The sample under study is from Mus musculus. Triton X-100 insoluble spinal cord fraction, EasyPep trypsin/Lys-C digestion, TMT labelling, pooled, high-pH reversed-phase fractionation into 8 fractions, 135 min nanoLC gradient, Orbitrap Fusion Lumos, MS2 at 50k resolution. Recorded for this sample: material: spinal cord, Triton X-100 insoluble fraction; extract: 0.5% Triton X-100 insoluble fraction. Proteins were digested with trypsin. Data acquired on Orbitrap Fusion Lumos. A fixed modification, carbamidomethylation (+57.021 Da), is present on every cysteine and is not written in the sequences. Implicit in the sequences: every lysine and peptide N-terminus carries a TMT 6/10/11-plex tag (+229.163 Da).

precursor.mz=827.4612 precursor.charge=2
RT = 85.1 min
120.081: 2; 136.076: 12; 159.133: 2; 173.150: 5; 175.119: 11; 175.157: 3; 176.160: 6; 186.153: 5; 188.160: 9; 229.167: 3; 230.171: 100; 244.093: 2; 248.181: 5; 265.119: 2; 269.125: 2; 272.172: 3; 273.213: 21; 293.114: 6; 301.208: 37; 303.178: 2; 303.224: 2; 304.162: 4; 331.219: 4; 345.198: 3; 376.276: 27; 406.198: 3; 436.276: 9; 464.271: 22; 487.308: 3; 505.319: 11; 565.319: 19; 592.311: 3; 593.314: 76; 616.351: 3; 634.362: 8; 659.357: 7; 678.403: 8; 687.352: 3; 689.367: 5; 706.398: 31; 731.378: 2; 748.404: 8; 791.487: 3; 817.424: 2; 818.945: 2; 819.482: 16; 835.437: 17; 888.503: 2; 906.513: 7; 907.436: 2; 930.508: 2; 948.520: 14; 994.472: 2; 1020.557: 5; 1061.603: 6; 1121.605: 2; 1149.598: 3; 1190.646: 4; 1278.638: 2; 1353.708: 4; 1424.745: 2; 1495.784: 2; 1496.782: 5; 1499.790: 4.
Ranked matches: {"AYEILSNEEK": "99%"}
Formula: C68[13C]8H122N14[15N]2O24
Theoretical neutral mass: 1652.9027 Da
Matched intensity: 83%
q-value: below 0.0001
Protein match: DnaJ homolog subfamily C member 16 (Dnajc16, Q80TN4)
Protein's organism: Mus musculus
Order not fixed by the main ion series: none
Fragment annotation: {"136.076": "imm Y", "230.171": "whole tag", "244.093": "internal-NE", "265.119": "internal-YE-28", "273.213": "a1", "293.114": "internal-YE", "301.208": "b1", "376.276": "y1", "406.198": "internal-YEI", "436.276": "a2", "464.271": "b2", "487.308": "y2-18", "505.319": "y2", "565.319": "a3", "593.314": "b3", "616.351": "y3-18", "634.362": "y3", "678.403": "a4", "706.398": "b4", "731.378": "y4-17", "748.404": "y4", "791.487": "a5", "817.424": "y5-18", "818.945": "precursor-17^2", "819.482": "b5", "835.437": "y5", "888.503": "b6-18", "906.513": "b6", "930.508": "y6-18", "948.520": "y6", "1020.557": "b7", "1061.603": "y7", "1121.605": "a8", "1149.598": "b8", "1190.646": "y8", "1278.638": "b9", "1353.708": "y9"}